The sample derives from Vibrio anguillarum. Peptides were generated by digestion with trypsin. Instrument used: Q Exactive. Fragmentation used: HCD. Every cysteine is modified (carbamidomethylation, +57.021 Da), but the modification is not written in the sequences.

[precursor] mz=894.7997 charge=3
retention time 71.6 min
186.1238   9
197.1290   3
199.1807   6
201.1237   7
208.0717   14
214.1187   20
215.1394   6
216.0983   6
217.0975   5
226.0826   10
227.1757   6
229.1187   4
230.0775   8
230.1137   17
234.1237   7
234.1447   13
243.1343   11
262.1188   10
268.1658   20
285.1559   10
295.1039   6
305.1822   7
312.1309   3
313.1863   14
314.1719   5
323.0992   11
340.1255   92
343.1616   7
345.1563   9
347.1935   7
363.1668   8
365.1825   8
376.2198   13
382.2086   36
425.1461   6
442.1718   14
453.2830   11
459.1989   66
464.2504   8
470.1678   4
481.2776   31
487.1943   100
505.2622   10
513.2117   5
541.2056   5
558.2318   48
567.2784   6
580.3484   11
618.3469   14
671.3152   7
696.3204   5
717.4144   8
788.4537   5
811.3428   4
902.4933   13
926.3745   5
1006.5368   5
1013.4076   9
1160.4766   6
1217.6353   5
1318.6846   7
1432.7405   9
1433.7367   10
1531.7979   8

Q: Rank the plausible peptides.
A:
1. [Gln->pyro-Glu]-QNNFALPAVNVVNTDSINAVLEAASK 99%

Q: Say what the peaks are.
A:
234.1447 y2
305.1822 y3
376.2198 y4
505.2622 y5
618.3469 y6
717.4144 y7
788.4537 y8
902.4933 y9
1217.6353 y12
1318.6846 y13
1432.7405 y14
1531.7979 y15
1006.5368 y20++
226.0826 b2
340.1255 b3
487.1943 b4
558.2318 b5
671.3152 b6
208.0717 b2-H2O
323.0992 b3-NH3
470.1678 b4-NH3
541.2056 b5-NH3
312.1309 a3
459.1989 a4
186.1238 internal-VN-CO
201.1237 internal-SI
214.1187 internal-VN
215.1394 internal-LE-CO
216.0983 internal-NT
230.1137 internal-AAS
243.1343 internal-LE
268.1658 internal-PAV
285.1559 internal-AVN
313.1863 internal-VNV
314.1719 internal-LEA
382.2086 internal-PAVN
481.2776 internal-PAVNV
580.3484 internal-PAVNVV
1433.7367 y14 isotope
Likely also present: FNTVFGEWILIEAFSDDEGYAEK [z=3] - b2 262.1188, y3 347.1935, b3 363.1668, y5 567.2784, y6 696.3204, y7 811.3428, y8 926.3745, y9 1013.4076, y10 1160.4766